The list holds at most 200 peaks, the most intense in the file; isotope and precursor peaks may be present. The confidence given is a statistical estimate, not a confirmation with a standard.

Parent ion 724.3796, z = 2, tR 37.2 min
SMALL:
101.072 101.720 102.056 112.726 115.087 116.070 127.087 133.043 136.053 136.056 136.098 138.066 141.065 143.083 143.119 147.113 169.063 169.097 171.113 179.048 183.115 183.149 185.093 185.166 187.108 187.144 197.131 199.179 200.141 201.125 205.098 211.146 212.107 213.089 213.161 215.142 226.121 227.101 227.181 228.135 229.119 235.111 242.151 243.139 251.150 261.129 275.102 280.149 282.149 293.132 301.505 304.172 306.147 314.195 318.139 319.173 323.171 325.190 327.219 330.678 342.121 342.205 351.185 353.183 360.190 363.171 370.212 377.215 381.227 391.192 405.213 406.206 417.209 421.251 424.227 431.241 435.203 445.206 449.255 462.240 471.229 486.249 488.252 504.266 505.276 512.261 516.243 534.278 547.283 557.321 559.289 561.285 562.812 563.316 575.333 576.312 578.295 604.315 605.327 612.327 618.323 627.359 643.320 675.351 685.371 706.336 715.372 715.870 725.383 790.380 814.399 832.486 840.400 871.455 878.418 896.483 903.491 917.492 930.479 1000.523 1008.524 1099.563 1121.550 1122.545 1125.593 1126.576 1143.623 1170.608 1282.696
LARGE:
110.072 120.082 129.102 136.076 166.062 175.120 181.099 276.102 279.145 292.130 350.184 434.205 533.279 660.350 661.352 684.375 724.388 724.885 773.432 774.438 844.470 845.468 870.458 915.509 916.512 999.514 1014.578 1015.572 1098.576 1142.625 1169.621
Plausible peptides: {"[Formyl]-HLAVEWGPQNIR": "85%", "none of these": "15%"}
Matched intensity: 20% | Source protein: Peroxisomal 2,4-dienoyl-CoA reductase [(3E)-enoyl-CoA-producing] (DECR2, Q9NUI1) | Residues: 191-202 | Species: Homo sapiens | Neutral mass: 1446.745 Da | Order taken from the database: P8-I11
Assignments:
101.07 immonium Q
102.06 immonium E
110.07 immonium H
138.07 a1
166.06 b1
175.12 y1
251.15 a2
279.15 b2
280.15 b2+i
350.18 b3
351.19 b3+i
431.24 b4-H2O
449.26 b4
576.31 y10-H2O²⁺
578.30 b5
627.36 y5
684.38 y6
715.37 parent-H2O²⁺
715.87 parent-H2O²⁺+i
870.46 y7
871.46 y7+i
999.51 y8
1000.52 y8+i
1098.58 y9
1169.62 y10
1282.70 y11

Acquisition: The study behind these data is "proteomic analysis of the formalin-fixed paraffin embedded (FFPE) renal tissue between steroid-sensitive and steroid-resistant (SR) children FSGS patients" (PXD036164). Organism of origin: Homo sapiens. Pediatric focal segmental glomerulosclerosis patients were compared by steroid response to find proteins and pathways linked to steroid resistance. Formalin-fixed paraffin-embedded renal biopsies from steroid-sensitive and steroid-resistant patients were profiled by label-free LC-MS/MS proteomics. The proteins underwent trypsin digestion. Acquisition details: instrument Q Exactive HF, fragmentation HCD.